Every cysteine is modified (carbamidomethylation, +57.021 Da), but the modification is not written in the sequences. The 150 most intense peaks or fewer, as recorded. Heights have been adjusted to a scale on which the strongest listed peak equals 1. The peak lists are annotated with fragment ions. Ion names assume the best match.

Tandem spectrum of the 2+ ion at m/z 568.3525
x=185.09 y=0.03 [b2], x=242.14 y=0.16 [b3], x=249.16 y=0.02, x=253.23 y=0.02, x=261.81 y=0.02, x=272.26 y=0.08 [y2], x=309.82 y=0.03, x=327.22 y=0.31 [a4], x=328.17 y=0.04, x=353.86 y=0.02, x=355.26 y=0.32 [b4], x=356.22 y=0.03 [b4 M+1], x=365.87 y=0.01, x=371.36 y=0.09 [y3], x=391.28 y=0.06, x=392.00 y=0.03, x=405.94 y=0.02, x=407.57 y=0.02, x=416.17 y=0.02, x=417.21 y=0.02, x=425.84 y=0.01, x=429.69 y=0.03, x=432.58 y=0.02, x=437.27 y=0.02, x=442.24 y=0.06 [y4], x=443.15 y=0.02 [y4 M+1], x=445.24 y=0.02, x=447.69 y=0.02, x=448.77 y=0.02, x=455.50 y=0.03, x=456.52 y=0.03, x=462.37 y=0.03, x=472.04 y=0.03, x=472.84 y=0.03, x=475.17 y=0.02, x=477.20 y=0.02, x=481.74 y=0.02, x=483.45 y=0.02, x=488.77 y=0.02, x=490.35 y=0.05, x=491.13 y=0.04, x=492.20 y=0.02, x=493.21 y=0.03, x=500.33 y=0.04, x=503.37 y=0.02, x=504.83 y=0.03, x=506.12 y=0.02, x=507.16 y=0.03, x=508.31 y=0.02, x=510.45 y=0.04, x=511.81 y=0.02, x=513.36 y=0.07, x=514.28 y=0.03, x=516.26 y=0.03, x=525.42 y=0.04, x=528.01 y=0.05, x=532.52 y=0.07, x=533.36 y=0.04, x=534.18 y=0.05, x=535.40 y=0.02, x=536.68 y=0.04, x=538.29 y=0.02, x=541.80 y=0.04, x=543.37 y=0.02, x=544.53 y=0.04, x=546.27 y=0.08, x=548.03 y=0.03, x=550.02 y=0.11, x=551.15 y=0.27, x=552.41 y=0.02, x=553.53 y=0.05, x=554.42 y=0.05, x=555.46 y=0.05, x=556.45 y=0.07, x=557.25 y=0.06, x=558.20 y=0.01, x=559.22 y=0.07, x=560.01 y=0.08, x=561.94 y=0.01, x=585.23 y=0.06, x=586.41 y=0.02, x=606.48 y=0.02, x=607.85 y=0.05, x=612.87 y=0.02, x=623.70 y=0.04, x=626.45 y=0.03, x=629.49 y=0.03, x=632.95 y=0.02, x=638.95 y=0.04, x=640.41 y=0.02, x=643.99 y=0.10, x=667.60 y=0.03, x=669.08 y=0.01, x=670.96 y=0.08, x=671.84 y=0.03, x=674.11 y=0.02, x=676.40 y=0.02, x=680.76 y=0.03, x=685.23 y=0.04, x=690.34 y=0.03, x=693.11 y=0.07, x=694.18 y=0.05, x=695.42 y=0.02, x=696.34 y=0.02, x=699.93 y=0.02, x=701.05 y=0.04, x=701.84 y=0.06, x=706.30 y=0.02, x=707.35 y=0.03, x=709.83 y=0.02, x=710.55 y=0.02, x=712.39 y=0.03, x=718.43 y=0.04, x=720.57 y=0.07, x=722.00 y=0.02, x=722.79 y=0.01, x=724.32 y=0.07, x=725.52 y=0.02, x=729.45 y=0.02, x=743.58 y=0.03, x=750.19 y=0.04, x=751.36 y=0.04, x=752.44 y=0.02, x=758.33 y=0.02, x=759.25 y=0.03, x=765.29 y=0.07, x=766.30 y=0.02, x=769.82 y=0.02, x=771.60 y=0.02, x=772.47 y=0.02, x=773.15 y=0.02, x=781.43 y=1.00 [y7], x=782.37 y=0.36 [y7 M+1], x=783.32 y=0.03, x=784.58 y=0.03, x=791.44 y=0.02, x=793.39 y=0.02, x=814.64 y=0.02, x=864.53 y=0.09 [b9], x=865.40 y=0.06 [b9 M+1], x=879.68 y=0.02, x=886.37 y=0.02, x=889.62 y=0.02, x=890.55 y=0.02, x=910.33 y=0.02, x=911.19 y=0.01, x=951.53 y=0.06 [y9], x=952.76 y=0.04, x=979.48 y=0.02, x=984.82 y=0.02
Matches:
- ALGLPELAVPR (confidence 0.99)
Elemental formula: C52H90N14O14 | Calculated monoisotopic mass: 1134.6761 Da | Mass error: +12.6 ppm | Share of listed intensity explained: 37% | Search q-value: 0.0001

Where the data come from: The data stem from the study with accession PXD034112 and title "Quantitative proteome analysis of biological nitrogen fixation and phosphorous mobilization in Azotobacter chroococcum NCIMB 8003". The peptides come from proteins digested with trypsin. MS2 spectra: CID, acquired on Orbitrap Fusion. Fragment m/z values are accurate only to about 0.5.